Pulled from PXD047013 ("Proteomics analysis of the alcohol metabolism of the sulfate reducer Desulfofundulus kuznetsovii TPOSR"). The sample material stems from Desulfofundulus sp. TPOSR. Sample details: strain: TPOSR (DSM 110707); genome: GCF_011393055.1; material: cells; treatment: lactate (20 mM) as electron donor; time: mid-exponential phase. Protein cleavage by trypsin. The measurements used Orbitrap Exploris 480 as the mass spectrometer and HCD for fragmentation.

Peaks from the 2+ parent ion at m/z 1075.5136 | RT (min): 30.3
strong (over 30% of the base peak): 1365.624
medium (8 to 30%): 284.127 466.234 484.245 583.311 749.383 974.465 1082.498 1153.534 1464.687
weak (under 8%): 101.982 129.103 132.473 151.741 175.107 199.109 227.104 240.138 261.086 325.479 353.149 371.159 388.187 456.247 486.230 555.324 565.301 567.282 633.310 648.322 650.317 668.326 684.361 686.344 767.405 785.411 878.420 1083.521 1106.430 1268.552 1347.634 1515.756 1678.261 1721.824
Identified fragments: 648.322 -> y6, 878.420 -> y8 +ET, 1082.498 -> y10 +GF, 1153.534 -> y11 +A, 1268.552 -> y12 +D, 1365.624 -> y13 +P, 1464.687 -> y14 +V, 1721.824 -> y17 +GSI, 974.465 -> y19^2 +PE, 686.344 -> b7, 785.411 -> b8 +V, 129.103 -> y1-H2O, 668.326 -> b7-H2O, 767.405 -> b8-H2O, 175.107 -> a2, 199.109 -> int(TP), 227.104 -> int(PE), 284.127 -> int(PEG), 371.159 -> int(PEGS), 484.245 -> int(PEGSI), 583.311 -> int(PEGSIV)
Candidates:
1. TTPEGSIVPDAGFETGTDDLK	probable
PTMs: none
Error: +3.0 ppm
Matched intensity: 73%
Bond coverage: 9 of 20
From protein: Dissimilatory adenylylsulfate reductase beta subunit (SAMN02745219_03057, A0A1M6L4Y0)
Measured neutral mass: 2149.013 Da